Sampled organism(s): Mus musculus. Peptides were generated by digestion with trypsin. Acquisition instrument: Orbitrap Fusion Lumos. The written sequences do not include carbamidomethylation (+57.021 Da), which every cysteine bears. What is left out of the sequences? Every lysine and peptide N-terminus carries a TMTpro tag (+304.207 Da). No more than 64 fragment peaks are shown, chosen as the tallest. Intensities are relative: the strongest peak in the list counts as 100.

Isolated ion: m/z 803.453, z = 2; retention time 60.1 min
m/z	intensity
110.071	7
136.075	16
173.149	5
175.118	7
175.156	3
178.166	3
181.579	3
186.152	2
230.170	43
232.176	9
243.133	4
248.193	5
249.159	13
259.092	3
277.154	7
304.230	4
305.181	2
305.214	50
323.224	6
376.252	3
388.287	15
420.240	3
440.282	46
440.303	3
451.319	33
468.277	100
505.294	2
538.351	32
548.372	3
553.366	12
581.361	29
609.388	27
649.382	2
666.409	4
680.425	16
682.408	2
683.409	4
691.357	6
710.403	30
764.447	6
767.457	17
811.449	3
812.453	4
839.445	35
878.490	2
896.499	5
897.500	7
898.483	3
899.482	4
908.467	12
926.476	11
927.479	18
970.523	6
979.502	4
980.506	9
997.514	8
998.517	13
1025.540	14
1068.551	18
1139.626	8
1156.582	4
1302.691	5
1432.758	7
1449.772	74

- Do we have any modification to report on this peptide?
  No, none to report.

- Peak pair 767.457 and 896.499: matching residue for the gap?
  Delta = 129.042; match: glutamate (E) (residue mass 129.043).

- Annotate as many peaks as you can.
    451.32 y1 +K
  538.35 y2 +S
  609.39 y3 +A
  680.43 y4 +A
  767.46 y5 +S
  896.50 y6 +E
  1025.54 y7 +E
  468.28 b1 +Y
  581.36 b2 +I
  710.40 b3 +E
  839.45 b4 +E
  926.48 b5 +S
  997.51 b6 +A
  1068.55 b7 +A
  878.49 y6-H2O
  908.47 b5-H2O
  979.50 b6-H2O
  440.28 a1
  553.37 a2
  682.41 a3
  811.45 a4
  898.48 a5
  243.13 IE internal
  259.09 EE internal
  136.08 Y immonium
  305.21 whole tag

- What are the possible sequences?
  YIEESAASK
Confidence: very strong, 99%
Close rivals: -

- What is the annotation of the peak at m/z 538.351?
  Identity of m/z 538.351: y2 - the last 2 residues (SK), charge 1+.

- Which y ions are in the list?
  y1, y2, y3, y4, y5, y6 and y7.

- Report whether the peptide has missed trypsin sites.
  No missed sites.